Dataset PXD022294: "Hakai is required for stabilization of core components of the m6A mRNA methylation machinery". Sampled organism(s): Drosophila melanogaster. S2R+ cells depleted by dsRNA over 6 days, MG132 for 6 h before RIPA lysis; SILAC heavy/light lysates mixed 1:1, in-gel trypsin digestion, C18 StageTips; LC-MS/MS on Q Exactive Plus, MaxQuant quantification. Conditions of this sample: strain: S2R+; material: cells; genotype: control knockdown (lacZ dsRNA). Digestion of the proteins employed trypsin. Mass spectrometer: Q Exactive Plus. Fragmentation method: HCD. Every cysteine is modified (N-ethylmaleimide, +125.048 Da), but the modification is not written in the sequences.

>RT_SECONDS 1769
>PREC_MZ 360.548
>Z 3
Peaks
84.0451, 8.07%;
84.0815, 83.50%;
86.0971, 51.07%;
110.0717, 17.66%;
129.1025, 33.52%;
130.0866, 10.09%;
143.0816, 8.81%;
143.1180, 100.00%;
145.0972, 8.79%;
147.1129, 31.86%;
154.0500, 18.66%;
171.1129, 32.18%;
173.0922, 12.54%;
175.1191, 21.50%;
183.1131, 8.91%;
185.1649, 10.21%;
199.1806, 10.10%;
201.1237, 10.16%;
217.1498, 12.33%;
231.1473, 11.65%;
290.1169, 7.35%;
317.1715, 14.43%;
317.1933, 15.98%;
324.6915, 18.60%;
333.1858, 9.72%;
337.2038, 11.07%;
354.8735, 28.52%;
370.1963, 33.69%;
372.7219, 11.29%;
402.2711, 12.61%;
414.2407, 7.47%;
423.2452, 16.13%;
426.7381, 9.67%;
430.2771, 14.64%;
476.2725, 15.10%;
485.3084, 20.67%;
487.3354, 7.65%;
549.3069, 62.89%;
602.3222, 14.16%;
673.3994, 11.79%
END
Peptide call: KVLHGDLAAR (confident, 99%)
Modified residues: none; Cleavages seen: 7 of 9; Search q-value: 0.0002; Measured neutral mass: 1078.622 Da
Interpreted peaks: 175.12 y1 +R; 317.19 y3 +AA; 430.28 y4 +L; 602.32 y6 +GD; 370.20 y7²⁺ +H; 426.74 y8²⁺ +L; 476.27 y9²⁺ +V; 231.15 b4-NH3²⁺; 317.17 b6-NH3²⁺; 354.87 p-NH3³⁺; 84.08 immonium K-NH3; 86.10 immonium L/I; 110.07 immonium H